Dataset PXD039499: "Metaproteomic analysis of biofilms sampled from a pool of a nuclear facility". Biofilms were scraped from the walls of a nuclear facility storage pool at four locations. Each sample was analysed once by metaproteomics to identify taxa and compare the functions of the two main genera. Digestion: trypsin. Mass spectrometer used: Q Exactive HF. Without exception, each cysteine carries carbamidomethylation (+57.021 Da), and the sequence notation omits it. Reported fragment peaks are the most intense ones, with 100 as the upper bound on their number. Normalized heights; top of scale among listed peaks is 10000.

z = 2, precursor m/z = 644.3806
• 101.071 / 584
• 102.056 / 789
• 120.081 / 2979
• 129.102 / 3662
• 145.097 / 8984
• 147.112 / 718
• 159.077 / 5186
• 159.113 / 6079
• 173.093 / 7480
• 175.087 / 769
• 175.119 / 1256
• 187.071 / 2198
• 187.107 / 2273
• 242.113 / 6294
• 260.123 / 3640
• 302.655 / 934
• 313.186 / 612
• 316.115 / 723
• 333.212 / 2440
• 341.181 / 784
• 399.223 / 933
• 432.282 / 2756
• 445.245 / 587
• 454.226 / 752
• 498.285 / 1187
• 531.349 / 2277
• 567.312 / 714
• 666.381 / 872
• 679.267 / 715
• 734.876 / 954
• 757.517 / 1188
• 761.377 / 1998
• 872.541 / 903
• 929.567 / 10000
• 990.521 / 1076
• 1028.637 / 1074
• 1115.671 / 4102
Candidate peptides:
1. TASVGDIIVVSVK 99%
Chemical formula: C57H102N14O19
Theoretical neutral mass: 1286.7446 Da
Mass error: +1.6 ppm
Bond coverage: 9 of 12
Measured neutral mass: 1286.747 Da
Stretches of unproven order: T1-A2, S11-V12
Fragment annotation:
129.102,y(1)-H2O
145.097,a(2)
147.112,y(1)
159.077,int. AS
159.113,int. SV-CO
173.093,b(2)
187.107,int. SV
242.113,b(3)-H2O
260.123,b(3)
333.212,y(3)
341.181,b(4)-H2O
399.223,int. GDII
432.282,y(4)
531.349,y(5)
757.517,y(7)
872.541,y(8)
929.567,y(9)
1028.637,y(10)
1115.671,y(11)